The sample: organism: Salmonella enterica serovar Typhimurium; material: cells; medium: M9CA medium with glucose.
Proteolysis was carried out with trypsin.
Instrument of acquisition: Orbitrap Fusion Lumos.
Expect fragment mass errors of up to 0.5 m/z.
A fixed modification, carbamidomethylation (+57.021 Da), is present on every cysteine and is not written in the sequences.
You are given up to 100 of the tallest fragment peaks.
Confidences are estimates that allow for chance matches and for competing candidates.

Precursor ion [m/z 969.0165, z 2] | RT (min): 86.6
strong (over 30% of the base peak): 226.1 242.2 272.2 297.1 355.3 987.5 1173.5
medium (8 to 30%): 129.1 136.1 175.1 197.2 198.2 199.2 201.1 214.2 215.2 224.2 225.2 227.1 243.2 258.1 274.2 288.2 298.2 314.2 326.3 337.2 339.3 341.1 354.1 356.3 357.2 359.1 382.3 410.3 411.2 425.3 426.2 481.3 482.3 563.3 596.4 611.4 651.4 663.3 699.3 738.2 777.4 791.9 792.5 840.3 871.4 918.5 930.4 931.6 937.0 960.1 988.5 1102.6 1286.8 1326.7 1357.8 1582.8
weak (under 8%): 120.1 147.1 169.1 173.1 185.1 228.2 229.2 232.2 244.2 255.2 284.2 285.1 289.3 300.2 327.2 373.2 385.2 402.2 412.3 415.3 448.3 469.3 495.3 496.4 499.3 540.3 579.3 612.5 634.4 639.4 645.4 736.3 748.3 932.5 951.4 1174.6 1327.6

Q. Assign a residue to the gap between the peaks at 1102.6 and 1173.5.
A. Taking the difference yields 70.9, in agreement with alanine (A), residue mass 71.0.

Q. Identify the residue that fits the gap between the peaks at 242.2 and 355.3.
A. The step is 113.1; leucine or isoleucine (L/I) has residue mass 113.1 and matches it.

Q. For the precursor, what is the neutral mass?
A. The neutral mass is 1936.018 Da, from (m/z − 1.00728) × 2.

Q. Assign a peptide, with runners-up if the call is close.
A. QLLPQAIADPLNSQSWR
Probability correct: 0.99

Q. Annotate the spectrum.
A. y1 (175.1) | a2 (214.2) | b2-H2O (224.2) | b2-NH3 (225.2) | b2 (242.2) | b3-H2O (337.2) | b3 (355.3) | b3 isotope (356.3) | y3 (448.3) | b5-NH3 (563.3) | b6-NH3 (634.4) | y5-H2O (645.4) | b6 (651.4) | y5 (663.3) | y6 (777.4) | y14++ (791.9) | parent-H2O++ (960.1) | y8 (987.5) | y8 isotope (988.5) | y9 (1102.6) | y10 (1173.5) | y10 isotope (1174.6) | y11 (1286.8) | y12 (1357.8) | y14 (1582.8)

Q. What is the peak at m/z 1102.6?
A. Peak m/z 1102.6 -> y9: the last 9 residues (DPLNSQSWR), charge 1+.